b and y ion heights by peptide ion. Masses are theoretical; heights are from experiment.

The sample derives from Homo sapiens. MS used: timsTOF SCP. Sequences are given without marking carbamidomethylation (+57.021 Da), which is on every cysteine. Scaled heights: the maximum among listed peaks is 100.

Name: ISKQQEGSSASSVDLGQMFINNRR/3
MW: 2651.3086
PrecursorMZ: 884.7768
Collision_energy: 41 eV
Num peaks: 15
329.218 66 b3+
331.220 25 y2+
457.277 61 b4+
559.306 39 y4+
568.293 44 y9++
585.336 100 b5+
595.786 51 b12++
624.835 53 y10++
672.390 68 y5+
771.400 49 b7+
897.949 37 y16++
969.976 68 y18++
1034.497 43 y19++
1162.556 60 y21++
1248.663 37 y10+

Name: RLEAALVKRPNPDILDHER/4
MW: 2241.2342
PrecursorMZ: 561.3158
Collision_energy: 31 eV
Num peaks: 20
304.162 93 y2+
399.235 29 b3+
441.220 74 y3+
470.272 85 b4+
497.751 55 y8++
541.309 73 b5+
556.247 81 y4+
603.299 41 y10++
624.880 57 b11++
654.393 81 b6+
669.331 78 y5+
681.350 65 y11++
730.920 100 b13++
745.397 49 y12++
753.462 7 b7+
782.416 38 y6+
787.462 74 b14++
794.931 47 y13++
851.473 42 y14++
897.442 54 y7+

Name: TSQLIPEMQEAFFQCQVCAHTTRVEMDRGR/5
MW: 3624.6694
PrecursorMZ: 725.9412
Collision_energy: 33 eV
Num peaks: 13
317.146 80 b3+
388.242 31 y3+
430.230 100 b4+
543.314 53 b5+
634.309 5 y5+
679.341 44 y11++
769.409 17 b7+
844.409 47 y14++
862.420 32 y7+
900.450 27 b8+
988.454 60 y16++
1028.508 12 b9+
1126.017 18 y18++

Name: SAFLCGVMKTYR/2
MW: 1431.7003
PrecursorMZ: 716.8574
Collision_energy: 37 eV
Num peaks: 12
306.145 100 b3+
338.182 65 y2+
419.229 73 b4+
439.230 79 y3+
567.325 54 y4+
579.260 80 b5+
698.365 47 y5+
735.349 19 b7+
797.434 44 y6+
854.455 36 y7+
1014.486 24 y8+
1127.570 66 y9+

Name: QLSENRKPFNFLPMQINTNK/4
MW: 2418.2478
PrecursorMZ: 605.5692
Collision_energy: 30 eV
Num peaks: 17
295.169 77 y5++
329.182 96 b3+
362.203 82 y3+
428.735 90 b7++
458.225 55 b4+
473.245 72 y8++
476.246 13 y4+
477.262 75 b8++
589.330 68 y5+
603.321 43 y10++
681.352 98 b11++
717.389 100 y6+
728.369 70 b6+
737.894 54 b12++
782.403 40 y13++
848.429 45 y7+
945.482 72 y8+

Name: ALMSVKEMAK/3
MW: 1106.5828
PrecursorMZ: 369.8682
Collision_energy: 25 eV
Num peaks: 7
349.190 34 y3+
396.718 71 y7++
462.238 100 y8++
478.233 32 y4+
606.328 21 y5+
705.396 77 y6+
792.428 69 y7+

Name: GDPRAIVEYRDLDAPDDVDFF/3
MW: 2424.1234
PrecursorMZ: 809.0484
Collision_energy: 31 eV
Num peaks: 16
313.155 78 y2+
428.182 71 y3+
610.331 54 b6+
693.362 44 b12++
709.399 10 b7+
750.876 43 b13++
786.394 81 b14++
834.921 84 b15++
854.357 65 y7+
892.434 52 b16++
908.407 45 y15++
949.948 100 b17++
999.482 57 b18++
1056.995 73 b19++
1078.518 57 y18++
1130.529 43 b20++

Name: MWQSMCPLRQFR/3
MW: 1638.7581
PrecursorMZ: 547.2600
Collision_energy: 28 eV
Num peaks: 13
303.677 21 y4++
318.127 15 b2+
322.187 3 y2+
408.746 19 y6++
446.186 9 b3+
450.246 13 y3+
488.761 22 y7++
533.218 14 b4+
554.281 14 y8++
597.797 15 y9++
661.826 100 y10++
754.866 11 y11++
976.515 13 y7+

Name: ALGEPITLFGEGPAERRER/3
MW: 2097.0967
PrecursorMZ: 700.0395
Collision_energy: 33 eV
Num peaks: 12
242.150 100 b3+
371.193 64 b4+
485.762 48 y8++
578.794 49 y10++
652.329 48 y11++
708.871 43 y12++
759.395 59 y13++
795.461 47 b8+
815.937 47 y14++
864.463 54 y15++
928.984 31 y16++
957.495 52 y17++

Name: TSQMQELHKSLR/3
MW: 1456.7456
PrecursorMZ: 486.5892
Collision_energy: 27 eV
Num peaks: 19
252.169 52 y4++
288.203 33 y2+
317.146 30 b3+
320.698 30 y5++
375.235 93 y3+
377.240 44 y6++
441.761 38 y7++
503.330 89 y4+
505.791 21 y8++
571.311 84 y9++
635.340 32 y10++
640.389 100 y5+
642.324 27 b11++
678.856 33 y11++
705.287 23 b6+
753.473 26 y6+
882.516 31 y7+
1010.574 30 y8+
1141.615 34 y9+

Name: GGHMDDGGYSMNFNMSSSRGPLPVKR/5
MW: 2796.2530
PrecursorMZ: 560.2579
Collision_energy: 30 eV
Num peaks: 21
252.109 65 b3+
383.150 46 b4+
402.282 33 y3+
461.801 44 y8++
489.175 52 b10++
498.177 33 b5+
499.335 39 y4+
505.317 47 y9++
548.833 74 y10++
592.349 67 y11++
612.419 28 y5+
613.203 49 b6+
657.869 100 y12++
670.225 22 b7+
709.472 13 y6+
714.891 83 y13++
727.246 58 b8+
766.493 37 y7+
788.425 34 y14++
845.446 30 y15++
890.310 24 b9+

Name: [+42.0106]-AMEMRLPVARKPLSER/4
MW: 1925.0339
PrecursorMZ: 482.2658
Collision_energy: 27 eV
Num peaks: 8
245.095 55 b2+
478.785 39 y8++
576.846 100 y10++
601.330 50 y5+
633.388 43 y11++
661.280 48 b5+
729.425 32 y6+
774.364 48 b6+